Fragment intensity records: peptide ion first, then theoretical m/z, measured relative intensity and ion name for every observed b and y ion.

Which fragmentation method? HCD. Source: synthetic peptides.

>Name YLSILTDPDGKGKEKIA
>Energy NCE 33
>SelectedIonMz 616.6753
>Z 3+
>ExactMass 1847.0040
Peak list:
203.139 [8] y2
277.155 [65] b2
331.234 [8] y3
364.187 [25] b3
415.758 [12] y8^2+
460.277 [6] y4
477.271 [38] b4
521.798 [100] y10^2+
579.312 [12] y11^2+
629.836 [33] y12^2+
630.827 [4] b12^2+
645.393 [10] y6
686.378 [58] y13^2+
742.920 [15] y14^2+
786.436 [60] y15^2+
830.509 [15] y8
842.978 [6] y16^2+
945.536 [4] y9
1042.589 [46] y10
1157.616 [8] y11
1258.664 [10] y12
1371.748 [4] y13

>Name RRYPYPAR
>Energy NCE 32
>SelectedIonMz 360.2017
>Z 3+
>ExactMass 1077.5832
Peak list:
157.108 [30] b2^2+
172.108 [10] y3^2+
175.119 [74] y1
238.640 [8] b3^2+
246.156 [8] y2
343.209 [100] y3
368.698 [24] b5^2+
417.224 [28] b6^2+
452.743 [6] b7^2+
461.748 [14] y7^2+
506.272 [15] y4
603.325 [24] y5
766.388 [10] y6

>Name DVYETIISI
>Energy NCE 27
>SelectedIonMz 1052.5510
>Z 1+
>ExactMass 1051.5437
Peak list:
215.103 [14] b2
219.134 [5] y2
332.218 [7] y3
378.166 [42] b3
507.209 [49] b4
546.350 [2] y5
608.256 [100] b5
721.340 [49] b6
834.424 [19] b7
921.456 [7] b8

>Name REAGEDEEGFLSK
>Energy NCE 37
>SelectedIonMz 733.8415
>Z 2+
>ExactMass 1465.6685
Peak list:
147.113 [29] y1
234.145 [79] y2
286.151 [5] b2
347.229 [21] y3
357.188 [3] b3
394.164 [4] b7^2+
414.210 [2] b4
458.686 [5] b8^2+
487.197 [5] b9^2+
494.297 [4] y4
543.252 [16] b5
551.319 [8] y5
658.279 [56] b6
680.361 [2] y6
787.322 [29] b7
809.404 [4] y7
916.364 [22] b8
973.386 [100] b9
1120.454 [68] b10
1233.538 [16] b11
1320.570 [5] b12

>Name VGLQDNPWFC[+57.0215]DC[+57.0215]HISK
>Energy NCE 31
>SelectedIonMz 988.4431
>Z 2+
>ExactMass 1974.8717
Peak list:
147.113 [3] y1
157.097 [1] b2
234.145 [19] y2
270.181 [11] b3
347.229 [13] y3
398.240 [12] b4
484.288 [12] y4
513.267 [22] b5
627.310 [14] b6
644.318 [29] y5
675.292 [21] y10^2+
732.313 [3] y11^2+
759.345 [18] y6
910.442 [5] b8
919.376 [52] y7
1066.444 [56] y8
1252.524 [20] y9
1332.568 [3] b11
1349.577 [100] y10
1463.620 [12] y11
1578.646 [10] y12

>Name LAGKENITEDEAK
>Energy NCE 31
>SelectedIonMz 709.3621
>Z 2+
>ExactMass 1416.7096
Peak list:
147.113 [25] y1
185.128 [19] b2
218.150 [50] y2
242.150 [6] b3
347.193 [22] y3
370.245 [12] b4
462.219 [25] y4
499.287 [25] b5
536.269 [6] b10^2+
588.791 [34] y10^2+
591.262 [19] y5
613.330 [16] b6
617.302 [94] y11^2+
652.820 [84] y12^2+
692.310 [78] y6
726.414 [22] b7
805.394 [25] y7
827.462 [6] b8
919.437 [66] y8
956.505 [6] b9
1048.479 [100] y9
1071.532 [12] b10
1176.574 [6] y10
1200.574 [16] b11
1233.596 [34] y11
1271.611 [6] b12
1304.633 [6] y12

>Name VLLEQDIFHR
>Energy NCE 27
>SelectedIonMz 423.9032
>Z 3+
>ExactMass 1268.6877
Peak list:
175.119 [22] y1
213.160 [36] b2
230.127 [1] y3^2+
286.669 [4] y4^2+
312.178 [22] y2
326.244 [2] b3
344.182 [2] y5^2+
408.212 [21] y6^2+
455.286 [2] b4
459.246 [56] y3
472.733 [34] y7^2+
529.275 [100] y8^2+
572.330 [32] y4
585.817 [37] y9^2+
687.357 [48] y5
698.372 [2] b6
815.416 [71] y6
944.458 [40] y7
1057.542 [2] y8

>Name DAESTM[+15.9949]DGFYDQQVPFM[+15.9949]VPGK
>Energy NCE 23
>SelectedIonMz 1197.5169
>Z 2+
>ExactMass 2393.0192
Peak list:
301.187 [71] y3
400.255 [13] y4
547.291 [4] y5
766.256 [4] b7
791.412 [100] y7
823.277 [1] b8
890.480 [8] y8
970.346 [6] b9
1018.539 [3] y9
1039.964 [1] y18^2+
1133.409 [4] b10
1146.598 [3] y10
1248.436 [3] b11
1261.625 [4] y11
1424.688 [4] y12
1504.553 [1] b13
1603.622 [11] b14

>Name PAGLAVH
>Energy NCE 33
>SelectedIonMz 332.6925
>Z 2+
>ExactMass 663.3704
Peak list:
156.077 [100] y1
169.097 [9] b2
226.119 [11] b3
255.145 [19] y2
326.182 [7] y3
339.203 [5] b4
410.240 [5] b5
439.266 [2] y4
496.288 [5] y5
567.325 [8] y6

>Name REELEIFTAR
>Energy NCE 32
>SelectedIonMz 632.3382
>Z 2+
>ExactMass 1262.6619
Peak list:
175.119 [100] y1
607.356 [25] y5
657.320 [50] b5
770.404 [25] b6
1107.568 [25] y9

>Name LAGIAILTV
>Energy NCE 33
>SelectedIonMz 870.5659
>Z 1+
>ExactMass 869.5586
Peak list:
185.128 [20] b2
219.134 [11] y2
242.150 [56] b3
332.218 [3] y3
355.234 [41] b4
426.271 [100] b5
539.355 [33] b6
652.439 [2] b7
753.487 [1] b8

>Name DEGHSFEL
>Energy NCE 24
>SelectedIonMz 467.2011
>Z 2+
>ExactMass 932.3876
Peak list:
132.102 [59] y1
245.077 [11] b2
261.145 [4] y2
337.132 [2] b6^2+
401.654 [16] b7^2+
439.157 [7] b4
526.189 [7] b5
673.258 [24] b6
689.325 [16] y6
802.300 [100] b7

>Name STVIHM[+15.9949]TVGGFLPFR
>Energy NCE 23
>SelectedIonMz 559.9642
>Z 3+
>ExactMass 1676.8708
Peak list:
175.119 [2] y1
189.087 [17] b2
210.124 [9] y3^2+
266.666 [6] y4^2+
288.155 [2] b3
393.694 [12] b7^2+
397.221 [3] y7^2+
419.240 [75] y3
443.229 [3] b8^2+
500.250 [2] b10^2+
532.324 [23] y4
573.784 [6] b11^2+
630.326 [2] b12^2+
639.327 [10] y11^2+
679.393 [9] y5
695.869 [16] y12^2+
736.414 [19] y6
745.403 [29] y13^2+
786.381 [19] b7
793.436 [100] y7
885.450 [11] b8
892.504 [3] y8
942.471 [3] b9
999.493 [8] b10
1146.561 [12] b11